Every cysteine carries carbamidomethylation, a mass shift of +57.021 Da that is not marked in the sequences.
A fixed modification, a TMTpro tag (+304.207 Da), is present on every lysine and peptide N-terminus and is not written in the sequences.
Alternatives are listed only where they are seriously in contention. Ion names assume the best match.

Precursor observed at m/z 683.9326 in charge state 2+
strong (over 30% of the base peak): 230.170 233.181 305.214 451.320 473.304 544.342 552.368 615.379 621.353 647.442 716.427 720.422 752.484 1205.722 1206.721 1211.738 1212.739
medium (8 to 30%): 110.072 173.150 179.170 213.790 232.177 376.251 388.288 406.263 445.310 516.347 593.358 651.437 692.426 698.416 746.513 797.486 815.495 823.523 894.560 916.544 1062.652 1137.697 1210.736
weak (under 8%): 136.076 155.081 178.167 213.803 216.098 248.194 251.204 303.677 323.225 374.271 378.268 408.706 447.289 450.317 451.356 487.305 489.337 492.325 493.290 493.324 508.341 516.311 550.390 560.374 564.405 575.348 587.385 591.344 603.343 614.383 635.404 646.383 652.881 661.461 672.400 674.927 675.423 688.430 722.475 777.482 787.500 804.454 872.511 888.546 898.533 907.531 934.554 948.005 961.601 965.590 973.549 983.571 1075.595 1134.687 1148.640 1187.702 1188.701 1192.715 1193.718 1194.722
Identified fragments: 451.320 is y1 +K | 550.390 is y2 +V | 647.442 is y3 +P | 746.513 is y4 +V | 961.601 is y6 +SQ | 406.263 is b1 +T | 493.290 is b2 +S | 621.353 is b3 +Q | 720.422 is b4 +V | 916.544 is b6 +PV | 603.343 is b3-H2O | 898.533 is b6-H2O | 378.268 is a1 | 593.358 is a3 | 692.426 is a4 | 888.546 is a6 | 674.927 is parent-H2O^2 | 675.423 is parent-NH3^2 | 305.214 is whole tag
Peptide call: TSQVPVK
Match confidence: 0.90
Next best: none found
Mods: only the fixed ones
Chemical formula: C49[13C]14H109N11[15N]4O17
Monoisotopic mass: 1365.8477 Da
Precursor mass error: +2.2 ppm
Cleavages seen: 6 of 6
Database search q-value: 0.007
Source protein: BTB/POZ domain-containing protein KCTD5 (KCTD5, Q9NXV2)
Residues: 149-155
Taxon: Homo sapiens
Observed mass: 1365.851 Da
Order not fixed by the main ion series: none

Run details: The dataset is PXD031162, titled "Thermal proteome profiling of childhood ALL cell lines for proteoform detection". This one is from Homo sapiens. Recorded for this sample: material: cells; health: childhood B cell precursor acute lymphoblastic leukemia; extract: soluble protein after heat treatment; fraction: 56. Proteins were subjected to digestion with trypsin. Spectra were acquired by HCD fragmentation; the instrument was Q Exactive HF.